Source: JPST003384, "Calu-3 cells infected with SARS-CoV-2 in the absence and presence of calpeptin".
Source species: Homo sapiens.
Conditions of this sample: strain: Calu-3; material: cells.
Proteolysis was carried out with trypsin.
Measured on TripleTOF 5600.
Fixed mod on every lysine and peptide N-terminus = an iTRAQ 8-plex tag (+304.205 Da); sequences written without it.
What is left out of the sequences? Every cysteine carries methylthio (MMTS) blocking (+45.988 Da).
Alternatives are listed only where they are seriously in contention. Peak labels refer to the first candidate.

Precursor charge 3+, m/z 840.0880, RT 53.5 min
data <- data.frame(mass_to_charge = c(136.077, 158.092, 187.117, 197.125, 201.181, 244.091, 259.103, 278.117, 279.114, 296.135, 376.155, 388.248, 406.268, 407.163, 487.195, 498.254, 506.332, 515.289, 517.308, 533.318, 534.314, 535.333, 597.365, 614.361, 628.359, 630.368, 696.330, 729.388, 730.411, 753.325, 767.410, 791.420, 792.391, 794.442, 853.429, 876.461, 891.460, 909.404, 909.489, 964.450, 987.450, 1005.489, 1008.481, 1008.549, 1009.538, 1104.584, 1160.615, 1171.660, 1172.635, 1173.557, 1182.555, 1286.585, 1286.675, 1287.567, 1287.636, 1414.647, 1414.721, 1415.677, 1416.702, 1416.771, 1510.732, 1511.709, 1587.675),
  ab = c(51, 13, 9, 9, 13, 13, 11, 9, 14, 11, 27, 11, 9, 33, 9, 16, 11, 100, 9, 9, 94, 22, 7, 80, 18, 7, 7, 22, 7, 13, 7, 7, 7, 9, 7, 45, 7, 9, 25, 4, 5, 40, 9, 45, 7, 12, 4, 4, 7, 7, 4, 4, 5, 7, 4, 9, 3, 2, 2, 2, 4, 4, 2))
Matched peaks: 136.077 imm(Y), 158.092 y1-17, 406.268 b1, 506.332 a2, 515.289 y5, 534.314 b2, 614.361 y6, 729.388 y7, 794.442 b4, 876.461 y8, 891.460 b5-18, 1005.489 y9, 1008.549 b6, 1104.584 y10, 1510.732 y13
Interpretation: TQPYDVYDQVEFDVPVGSR, secure
Mods: only the fixed ones
Chemical formula: C106[13C]7H168N27[15N]O37
Theoretical neutral mass: 2517.2330 Da
Precursor mass error: +3.6 ppm
Intensity explained: 55%
Taxon: Homo sapiens
Observed mass: 2517.242 Da
Residues the ladder does not order: P3-Y4, D5-V6, Y7-Q9, P15-R19